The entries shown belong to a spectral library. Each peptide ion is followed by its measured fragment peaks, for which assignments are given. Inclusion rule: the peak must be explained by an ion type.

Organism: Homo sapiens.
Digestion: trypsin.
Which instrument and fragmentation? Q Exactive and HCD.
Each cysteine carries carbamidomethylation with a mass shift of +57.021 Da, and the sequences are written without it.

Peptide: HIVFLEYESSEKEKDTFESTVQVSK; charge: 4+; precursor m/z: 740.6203
• (219.149 | 16) [VF-CO internal]
• (223.155 | 96) [a2+]
• (234.145 | 38) [y2+]
• (247.144 | 16) [VF internal]
• (251.150 | 100) [b2+]
• (293.112 | 18) [EY internal]
• (333.213 | 17) [y3+]
• (350.218 | 19) [b3+]
• (461.271 | 22) [y4+]
• (497.288 | 31) [b4+]
• (560.343 | 21) [y5+]
• (610.374 | 35) [b5+]
• (643.652 | 23) [y17+++]
• (661.392 | 22) [y6+]
• (731.857 | 39) [b12++]
• (736.118 | 43) [precursor-H2O++++]
• (736.368 | 84) [precursor-NH3++++]
• (736.617 | 46) [precursor-NH3++++ M+1]
• (748.418 | 83) [y7+]
• (813.419 | 12) [y14++]
• (821.724 | 16) [y21+++]
• (859.456 | 14) [y8-H2O+]
• (870.746 | 19) [y22+++]
• (876.424 | 14) [b22+++]
• (877.464 | 73) [y8+]
• (902.475 | 40) [b7+]
• (903.776 | 51) [y23+++]
• (904.111 | 94) [y23+++ M+1]
• (921.457 | 24) [y16++]
• (941.471 | 19) [y24+++]
• (964.976 | 42) [y17++]
• (1024.534 | 21) [y9+]
• (1029.496 | 29) [y18++]
• (1031.519 | 21) [b8+]
• (1111.028 | 41) [y19++]
• (1125.577 | 13) [y10+]
• (1232.091 | 18) [y21++]
Confidence in the match: 0.99

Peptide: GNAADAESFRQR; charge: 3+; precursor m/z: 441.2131
• (102.055 | 4) [Imm-E]
• (112.087 | 4) [Imm-R-NH3]
• (155.045 | 13) [b2-NH3+]
• (158.092 | 4) [y1-NH3+]
• (172.071 | 39) [b2+]
• (175.119 | 62) [y1+]
• (226.082 | 10) [b3-NH3+]
• (243.108 | 9) [b3+]
• (297.119 | 6) [b4-NH3+]
• (347.192 | 10) [y5++]
• (411.712 | 5) [y6++]
• (447.232 | 46) [y7++]
• (496.233 | 5) [y8-NH3++]
• (504.745 | 100) [y8++]
• (540.264 | 56) [y9++]
• (575.783 | 69) [y10++]
• (676.352 | 7) [y5-NH3+]
Confidence in the match: 0.99

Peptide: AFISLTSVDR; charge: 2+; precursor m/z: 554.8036
• (86.097 | 78) [Imm-L/I]
• (120.081 | 74) [Imm-F]
• (173.128 | 12) [IS-CO internal]
• (175.119 | 17) [y1+]
• (191.118 | 100) [a2+]
• (201.123 | 10) [IS internal]
• (219.113 | 73) [b2+]
• (332.196 | 8) [b3+]
• (401.219 | 9) [b4-H2O+]
• (419.228 | 6) [b4+]
• (436.745 | 3) [y8-H2O++]
• (476.247 | 15) [y4+]
• (577.294 | 39) [y5+]
• (673.348 | 3) [y6-NH3+]
• (690.377 | 25) [y6+]
• (759.396 | 6) [y7-H2O+]
• (777.408 | 86) [y7+]
Confidence in the match: 0.99

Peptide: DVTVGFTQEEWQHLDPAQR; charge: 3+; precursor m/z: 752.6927
• (159.091 | 4) [Imm-W]
• (173.128 | 38) [VT-CO internal]
• (175.119 | 12) [y1+]
• (183.112 | 6) [VT-H2O internal]
• (187.108 | 58) [a2+]
• (201.123 | 20) [VT internal]
• (212.103 | 4) [TQ-H2O internal]
• (215.102 | 34) [b2+]
• (229.118 | 9) [LD internal]
• (230.113 | 2) [TQ internal]
• (258.144 | 5) [TVG internal]
• (298.139 | 56) [b3-H2O+]
• (316.150 | 34) [b3+]
• (397.208 | 20) [b4-H2O+]
• (471.267 | 100) [y4+]
• (575.789 | 4) [y9++]
• (586.294 | 16) [y5+]
• (640.307 | 4) [y10++]
• (699.371 | 10) [y6+]
• (704.833 | 8) [y11++]
• (768.863 | 8) [y12++]
• (819.385 | 28) [y13++]
• (836.434 | 20) [y7+]
• (892.916 | 17) [y14++]
• (912.422 | 8) [y15-H2O++]
• (912.928 | 11) [y15-H2O++ M+1]
• (921.431 | 98) [y15++]
• (964.498 | 9) [y8+]
• (970.966 | 18) [y16++]
• (1021.489 | 17) [y17++]
• (1021.991 | 23) [y17++ M+1]
• (1150.582 | 11) [y9+]
• (1279.616 | 5) [y10+]
• (1408.654 | 4) [y11+]
Confidence in the match: 0.99